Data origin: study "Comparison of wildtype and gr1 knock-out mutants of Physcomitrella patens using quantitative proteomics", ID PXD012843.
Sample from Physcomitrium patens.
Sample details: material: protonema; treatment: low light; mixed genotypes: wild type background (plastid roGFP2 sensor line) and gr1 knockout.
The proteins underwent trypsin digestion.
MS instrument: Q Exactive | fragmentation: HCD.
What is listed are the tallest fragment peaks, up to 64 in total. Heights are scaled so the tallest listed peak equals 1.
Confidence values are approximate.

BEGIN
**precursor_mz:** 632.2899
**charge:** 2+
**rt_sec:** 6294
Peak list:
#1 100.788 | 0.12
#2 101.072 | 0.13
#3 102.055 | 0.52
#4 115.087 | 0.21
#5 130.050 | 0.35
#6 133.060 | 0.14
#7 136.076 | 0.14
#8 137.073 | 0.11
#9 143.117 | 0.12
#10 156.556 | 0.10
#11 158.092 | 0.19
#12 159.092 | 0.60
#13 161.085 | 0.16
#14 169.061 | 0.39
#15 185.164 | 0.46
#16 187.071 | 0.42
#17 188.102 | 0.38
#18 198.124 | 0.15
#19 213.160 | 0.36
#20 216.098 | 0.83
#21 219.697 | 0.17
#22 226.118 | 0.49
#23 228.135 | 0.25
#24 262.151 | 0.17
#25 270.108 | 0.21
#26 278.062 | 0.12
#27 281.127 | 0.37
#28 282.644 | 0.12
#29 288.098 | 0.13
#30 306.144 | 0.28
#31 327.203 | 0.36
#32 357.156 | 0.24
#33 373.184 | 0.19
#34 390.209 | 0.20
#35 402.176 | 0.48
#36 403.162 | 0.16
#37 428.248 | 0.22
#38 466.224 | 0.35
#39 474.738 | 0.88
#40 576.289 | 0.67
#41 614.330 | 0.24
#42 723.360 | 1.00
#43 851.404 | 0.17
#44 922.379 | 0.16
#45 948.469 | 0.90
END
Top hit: EGEPQFWQSR
Posterior probability: 99%
Modifications: none
Molecular formula: C56H78N16O18
Calculated monoisotopic mass: 1262.5680 Da
Precursor mass error: -2.2 ppm
Share of listed intensity explained: 62%
Organism: Physcomitrium patens
Measured neutral mass: 1262.565 Da
Order not fixed by the main ion series: E1-G2, P4-Q5, S9-R10
Labelled peaks: immonium Q at 101.072; a_1 at 102.055; y_1-NH3 at 158.092; immonium W at 159.092; b_2-H2O at 169.061; b_2 at 187.071; internal QS-CO at 188.102; internal PQ-CO at 198.124; internal QS at 216.098; internal PQ at 226.118; y_2 at 262.151; y_3-NH3 at 373.184; y_3 at 390.209; internal WQS at 402.176; y_7-NH3++ at 466.224; y_7++ at 474.738; y_4 at 576.289; y_5 at 723.360; y_7 at 948.469